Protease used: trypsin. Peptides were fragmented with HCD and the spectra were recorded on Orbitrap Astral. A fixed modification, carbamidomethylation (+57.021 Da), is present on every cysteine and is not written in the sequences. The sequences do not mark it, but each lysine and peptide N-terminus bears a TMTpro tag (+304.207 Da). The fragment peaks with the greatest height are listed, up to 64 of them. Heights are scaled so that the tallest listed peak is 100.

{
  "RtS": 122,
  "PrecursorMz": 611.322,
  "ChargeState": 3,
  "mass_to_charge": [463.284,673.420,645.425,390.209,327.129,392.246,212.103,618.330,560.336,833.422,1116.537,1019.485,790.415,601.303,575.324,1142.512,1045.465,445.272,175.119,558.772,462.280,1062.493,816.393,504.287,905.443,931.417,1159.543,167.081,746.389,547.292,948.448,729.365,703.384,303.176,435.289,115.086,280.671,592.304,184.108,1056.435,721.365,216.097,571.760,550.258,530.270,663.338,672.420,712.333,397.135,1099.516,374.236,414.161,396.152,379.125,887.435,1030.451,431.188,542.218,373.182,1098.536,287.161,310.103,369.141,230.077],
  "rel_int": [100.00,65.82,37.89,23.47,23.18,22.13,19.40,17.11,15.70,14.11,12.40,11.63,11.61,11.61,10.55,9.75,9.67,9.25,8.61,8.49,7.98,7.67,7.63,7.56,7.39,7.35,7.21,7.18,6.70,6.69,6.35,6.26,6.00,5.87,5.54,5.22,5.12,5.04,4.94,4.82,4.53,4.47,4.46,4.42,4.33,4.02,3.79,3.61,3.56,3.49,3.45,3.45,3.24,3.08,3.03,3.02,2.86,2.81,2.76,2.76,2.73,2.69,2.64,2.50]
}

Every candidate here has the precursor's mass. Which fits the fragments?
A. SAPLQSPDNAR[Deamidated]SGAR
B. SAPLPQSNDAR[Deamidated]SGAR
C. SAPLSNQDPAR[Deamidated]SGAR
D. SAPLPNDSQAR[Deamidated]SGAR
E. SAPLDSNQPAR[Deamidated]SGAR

Final answer: D, SAPLPNDSQAR[Deamidated]SGAR.

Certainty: very likely, 90%
Fragment matches: 463.284 -> b2 | 673.420 -> b4 | 645.425 -> a4 | 390.209 -> y4 | 327.129 -> internal-PND | 392.246 -> b1 | 212.103 -> internal-PN | 618.330 -> y6 | 560.336 -> b3 | 833.422 -> y8 | 601.303 -> y6-NH3 | 1142.512 -> y11-NH3 | 1045.465 -> y10-NH3 | 445.272 -> b2-H2O | 175.119 -> y1 | 1062.493 -> y10 | 816.393 -> y8-NH3 | 931.417 -> y9-NH3 | 1159.543 -> y11 | 746.389 -> y7 | 547.292 -> y5 | 948.448 -> y9 | 729.365 -> y7-NH3 | 303.176 -> y3 | 435.289 -> a2 | 184.108 -> internal-PN-CO | 216.097 -> internal-SQ | 571.760 -> y11-NH3++ | 530.270 -> y5-NH3 | 414.161 -> internal-PNDS | 542.218 -> internal-PNDSQ | 373.182 -> y4-NH3 | 230.077 -> internal-ND